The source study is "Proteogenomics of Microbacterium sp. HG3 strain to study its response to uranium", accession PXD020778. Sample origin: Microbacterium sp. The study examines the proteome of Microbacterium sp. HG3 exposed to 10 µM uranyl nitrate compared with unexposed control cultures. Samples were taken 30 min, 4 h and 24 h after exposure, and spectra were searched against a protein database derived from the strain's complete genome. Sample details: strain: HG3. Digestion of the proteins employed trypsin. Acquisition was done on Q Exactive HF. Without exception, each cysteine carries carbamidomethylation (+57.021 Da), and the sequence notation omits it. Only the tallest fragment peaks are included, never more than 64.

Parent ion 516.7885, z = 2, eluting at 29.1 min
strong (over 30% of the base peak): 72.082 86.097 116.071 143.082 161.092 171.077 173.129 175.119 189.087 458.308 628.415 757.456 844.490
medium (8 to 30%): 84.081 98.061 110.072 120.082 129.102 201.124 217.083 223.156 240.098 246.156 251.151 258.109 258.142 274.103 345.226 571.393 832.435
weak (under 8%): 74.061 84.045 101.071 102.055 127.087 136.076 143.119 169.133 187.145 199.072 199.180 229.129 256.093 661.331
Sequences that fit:
* STSEGLIVAR (very high)
PTMs: none | Formula: C43H77N13O16 | Calculated mass: 1031.5611 Da | Precursor mass error: +1.3 ppm | Matched intensity: 67% | Order not fixed by the main ion series: S1-T2
Fragment annotation: [(175.119, "y1"), (246.156, "y2"), (345.226, "y3"), (458.308, "y4"), (571.393, "y5"), (628.415, "y6"), (757.456, "y7"), (844.490, "y8"), (189.087, "b2"), (229.129, "y2-NH3"), (171.077, "b2-H2O"), (258.109, "b3-H2O"), (161.092, "a2"), (199.072, "internal-SE-H2O"), (217.083, "internal-SE"), (256.093, "internal-SEG-H2O"), (274.103, "internal-SEG"), (72.082, "immonium V"), (74.061, "immonium T"), (84.045, "immonium E-H2O"), (86.097, "immonium L/I"), (102.055, "immonium E")]